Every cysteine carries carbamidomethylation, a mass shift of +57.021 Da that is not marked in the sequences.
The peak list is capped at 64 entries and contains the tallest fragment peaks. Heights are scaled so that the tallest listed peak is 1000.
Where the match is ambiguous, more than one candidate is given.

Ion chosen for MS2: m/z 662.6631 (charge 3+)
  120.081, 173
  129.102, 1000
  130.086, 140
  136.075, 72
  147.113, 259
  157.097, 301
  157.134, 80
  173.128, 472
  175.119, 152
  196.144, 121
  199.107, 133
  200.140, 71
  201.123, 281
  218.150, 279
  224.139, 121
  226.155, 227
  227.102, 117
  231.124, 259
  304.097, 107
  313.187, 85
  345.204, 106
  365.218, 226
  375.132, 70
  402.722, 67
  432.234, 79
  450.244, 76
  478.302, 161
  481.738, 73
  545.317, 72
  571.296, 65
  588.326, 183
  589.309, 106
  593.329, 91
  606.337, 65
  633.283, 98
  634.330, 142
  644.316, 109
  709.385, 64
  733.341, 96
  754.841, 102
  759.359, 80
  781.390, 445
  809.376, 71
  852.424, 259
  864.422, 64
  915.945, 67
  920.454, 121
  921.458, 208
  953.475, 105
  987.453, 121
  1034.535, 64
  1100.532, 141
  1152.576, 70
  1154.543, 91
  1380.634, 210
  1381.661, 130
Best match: [Carbamyl]-LSPKHPESNTAGMDIFAK (very strong, 99%)
PTMs: carbamylation on the N-terminus | Protein: Chloride intracellular channel protein 4 (CLIC4, Q9Y696) | Protein's organism: Homo sapiens | Precursor neutral mass: 1984.967 Da
Identified fragments: 147.113 y1 | 218.150 y2 | 365.218 y3 | 478.302 y4 | 593.329 y5 | 781.390 y7 | 852.424 y8 | 953.475 y9 | 1154.543 y11 | 1380.634 y13 | 759.359 y14^2 | 157.097 b1 | 606.337 b5 | 754.841 b14^2 | 130.086 y1-NH3 | 200.140 y2-H2O | 201.123 y2-NH3 | 588.326 b5-H2O | 589.309 b5-NH3 | 129.102 a1 | 313.187 a3 | 199.107 internal PE-CO | 226.155 internal PK | 227.102 internal PE | 304.097 internal GMD | 375.132 internal AGMD | 450.244 internal SPKH | 120.081 F immonium

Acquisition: Origin (species): Homo sapiens. Recorded for this sample: clinical group: histologically normal; time: fetal; material: testis; extract: basic reversed-phase peptide fractionation; method: basic reversed-phase fractionation, LTQ Orbitrap Elite; fraction: 06. Peptides were generated by digestion with trypsin. Fragmentation mode: HCD.